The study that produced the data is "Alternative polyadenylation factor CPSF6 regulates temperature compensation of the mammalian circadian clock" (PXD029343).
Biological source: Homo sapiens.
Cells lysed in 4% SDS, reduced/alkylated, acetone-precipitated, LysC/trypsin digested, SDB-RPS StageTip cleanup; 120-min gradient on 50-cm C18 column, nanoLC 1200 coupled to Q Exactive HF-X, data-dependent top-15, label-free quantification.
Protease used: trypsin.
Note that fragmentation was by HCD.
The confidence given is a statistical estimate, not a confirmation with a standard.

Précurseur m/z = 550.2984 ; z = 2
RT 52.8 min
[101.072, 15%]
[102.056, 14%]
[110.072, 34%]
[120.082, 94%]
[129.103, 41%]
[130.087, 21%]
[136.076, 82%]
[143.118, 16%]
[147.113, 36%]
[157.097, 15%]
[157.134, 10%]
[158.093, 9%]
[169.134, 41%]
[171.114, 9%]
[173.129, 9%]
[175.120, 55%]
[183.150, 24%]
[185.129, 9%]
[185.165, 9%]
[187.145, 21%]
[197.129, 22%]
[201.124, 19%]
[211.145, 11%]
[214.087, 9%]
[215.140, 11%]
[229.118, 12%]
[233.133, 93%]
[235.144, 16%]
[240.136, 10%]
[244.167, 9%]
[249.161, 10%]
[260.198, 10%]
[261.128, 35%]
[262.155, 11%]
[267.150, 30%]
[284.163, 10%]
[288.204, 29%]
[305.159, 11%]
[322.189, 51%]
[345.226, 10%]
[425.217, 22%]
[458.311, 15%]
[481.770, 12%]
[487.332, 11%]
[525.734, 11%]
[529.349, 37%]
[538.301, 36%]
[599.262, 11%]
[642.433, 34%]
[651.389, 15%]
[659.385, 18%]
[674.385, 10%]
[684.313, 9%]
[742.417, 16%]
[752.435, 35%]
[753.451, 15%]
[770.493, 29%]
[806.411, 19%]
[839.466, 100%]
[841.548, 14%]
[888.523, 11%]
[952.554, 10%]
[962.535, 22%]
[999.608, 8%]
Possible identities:
- M[+15.9949]LSTILYSR - 99%
Chemical formula: C48H82N12O15S; Calculated monoisotopic mass: 1098.5743 Da; Mass error: +7.2 ppm; Cleavages seen: 8 of 8; Protein match: Proteasome subunit beta type-1 (PSMB1, P20618); Protein positions: 119-127; Taxon: Homo sapiens; Observed mass: 1098.582 Da; Termini: one end was not made by the enzyme; Order not fixed by the main ion series: none
Marked peaks:
[101.072, 15%] ?
[102.056, 14%] ?
[110.072, 34%] ?
[120.082, 94%] ?
[129.103, 41%] ?
[130.087, 21%] ?
[136.076, 82%] Y immonium
[143.118, 16%] ?
[147.113, 36%] ?
[157.097, 15%] ?
[157.134, 10%] ?
[158.093, 9%] y1-NH3
[169.134, 41%] ?
[171.114, 9%] ?
[173.129, 9%] ?
[175.120, 55%] y1
[183.150, 24%] ?
[185.129, 9%] ?
[185.165, 9%] ?
[187.145, 21%] ?
[197.129, 22%] b2-CH4SO
[201.124, 19%] ?
[211.145, 11%] ?
[214.087, 9%] ?
[215.140, 11%] ?
[229.118, 12%] ?
[233.133, 93%] a2
[235.144, 16%] ?
[240.136, 10%] ?
[244.167, 9%] ?
[249.161, 10%] ?
[260.198, 10%] ?
[261.128, 35%] b2
[262.155, 11%] y2
[267.150, 30%] ?
[284.163, 10%] b3-CH4SO
[288.204, 29%] ?
[305.159, 11%] ?
[322.189, 51%] ?
[345.226, 10%] ?
[425.217, 22%] y3
[458.311, 15%] ?
[481.770, 12%] ?
[487.332, 11%] ?
[525.734, 11%] ?
[529.349, 37%] ?
[538.301, 36%] y4
[599.262, 11%] ?
[642.433, 34%] ?
[651.389, 15%] y5
[659.385, 18%] ?
[674.385, 10%] ?
[684.313, 9%] ?
[742.417, 16%] ?
[752.435, 35%] y6
[753.451, 15%] ?
[770.493, 29%] ?
[806.411, 19%] ?
[839.466, 100%] y7
[841.548, 14%] ?
[888.523, 11%] ?
[952.554, 10%] y8
[962.535, 22%] ?
[999.608, 8%] ?